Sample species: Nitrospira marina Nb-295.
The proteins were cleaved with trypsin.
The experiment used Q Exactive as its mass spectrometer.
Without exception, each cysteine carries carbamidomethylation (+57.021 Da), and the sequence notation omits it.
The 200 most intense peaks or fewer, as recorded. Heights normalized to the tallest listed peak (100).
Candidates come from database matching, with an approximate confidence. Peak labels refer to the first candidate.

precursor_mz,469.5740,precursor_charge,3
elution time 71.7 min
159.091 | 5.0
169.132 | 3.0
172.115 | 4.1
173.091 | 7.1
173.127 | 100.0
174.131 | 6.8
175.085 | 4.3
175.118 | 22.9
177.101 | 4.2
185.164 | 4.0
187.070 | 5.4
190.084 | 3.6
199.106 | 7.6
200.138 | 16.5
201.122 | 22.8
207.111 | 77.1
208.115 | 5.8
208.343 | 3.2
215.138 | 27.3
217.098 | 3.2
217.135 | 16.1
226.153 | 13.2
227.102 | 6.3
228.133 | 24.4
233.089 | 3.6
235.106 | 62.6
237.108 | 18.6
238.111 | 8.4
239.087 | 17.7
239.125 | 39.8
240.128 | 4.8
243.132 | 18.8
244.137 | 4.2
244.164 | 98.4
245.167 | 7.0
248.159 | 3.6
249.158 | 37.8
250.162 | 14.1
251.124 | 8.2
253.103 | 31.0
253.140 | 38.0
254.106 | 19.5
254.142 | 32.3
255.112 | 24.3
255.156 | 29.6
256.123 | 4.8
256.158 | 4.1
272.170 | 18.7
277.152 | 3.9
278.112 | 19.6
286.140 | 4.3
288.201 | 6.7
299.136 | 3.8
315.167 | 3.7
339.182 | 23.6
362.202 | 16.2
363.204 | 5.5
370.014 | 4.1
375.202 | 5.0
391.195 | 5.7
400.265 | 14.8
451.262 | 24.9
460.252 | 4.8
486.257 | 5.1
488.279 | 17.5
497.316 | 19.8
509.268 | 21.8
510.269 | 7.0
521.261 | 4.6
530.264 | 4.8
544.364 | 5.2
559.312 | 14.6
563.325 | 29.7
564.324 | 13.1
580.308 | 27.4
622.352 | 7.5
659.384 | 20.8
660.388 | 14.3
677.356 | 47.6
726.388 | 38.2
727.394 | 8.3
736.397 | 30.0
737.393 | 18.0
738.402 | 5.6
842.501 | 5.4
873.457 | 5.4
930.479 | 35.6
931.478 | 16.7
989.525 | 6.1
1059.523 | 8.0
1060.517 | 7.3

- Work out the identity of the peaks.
  175.12 y1, 272.17 y2, 400.27 y3, 563.33 y4, 726.39 y5, 873.46 y6, 930.48 y7, 1059.52 y8, 530.26 y8^2, 235.11 b2, 521.26 y8-18^2, 217.10 b2-18, 207.11 a2, 208.12 a2 13C, 564.32 y4 13C, 727.39 y5 13C, 931.48 y7 13C

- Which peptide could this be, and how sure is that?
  {"AYLEGFYYKPR": "very strong, 99%"}